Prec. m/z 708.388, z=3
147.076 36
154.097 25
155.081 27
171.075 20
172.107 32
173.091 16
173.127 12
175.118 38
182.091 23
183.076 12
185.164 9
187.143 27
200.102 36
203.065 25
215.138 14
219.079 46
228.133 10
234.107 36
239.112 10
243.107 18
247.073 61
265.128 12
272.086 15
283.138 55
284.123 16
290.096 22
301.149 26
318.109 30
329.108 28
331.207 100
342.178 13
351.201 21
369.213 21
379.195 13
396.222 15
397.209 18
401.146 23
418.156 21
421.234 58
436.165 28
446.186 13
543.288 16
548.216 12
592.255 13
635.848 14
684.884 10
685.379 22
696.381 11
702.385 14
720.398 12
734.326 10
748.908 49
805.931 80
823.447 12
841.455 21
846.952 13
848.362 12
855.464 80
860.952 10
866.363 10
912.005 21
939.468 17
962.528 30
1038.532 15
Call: QATIVNGAVTIVDAARPDGVR
How sure: high
Formula: C90H155N29O30; Theoretical neutral mass: 2122.1495 Da; Explained intensity: 60%; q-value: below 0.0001; Species: Nitrospira moscoviensis; Observed mass: 2122.142 Da
Annotated peaks: {"y1+": 175.12, "y3+": 331.21, "y5+": 543.29, "y8+": 841.46, "y8++": 421.23, "y13++": 684.88, "y14++": 720.40, "y15++": 748.91, "y16++": 805.93, "y17++": 855.46, "y18++": 912.01, "y19++": 962.53, "b2+": 200.10, "b3+": 301.15, "y8-H2O+": 823.45, "y9-NH3+": 939.47, "y10-NH3+": 1038.53, "y17-NH3++": 846.95, "b2-H2O+": 182.09, "b2-NH3+": 183.08, "b3-H2O+": 283.14, "b3-NH3+": 284.12, "b4-H2O+": 396.22, "b4-NH3+": 397.21, "a2+": 172.11, "prec-H2O+++": 702.39, "int. AT-H2O": 155.08, "int. AT": 173.09, "int. TI-CO": 187.14, "int. TI": 215.14, "int. GAV": 228.13, "int. NGA": 243.11, "int. VNGA": 342.18}

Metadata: The sample comes from Nitrospira moscoviensis. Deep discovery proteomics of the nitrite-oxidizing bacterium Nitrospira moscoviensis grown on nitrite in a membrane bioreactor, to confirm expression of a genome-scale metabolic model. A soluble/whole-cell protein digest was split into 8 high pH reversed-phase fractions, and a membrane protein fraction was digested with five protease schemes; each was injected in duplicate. enzyme=trypsin. Run on Q Exactive.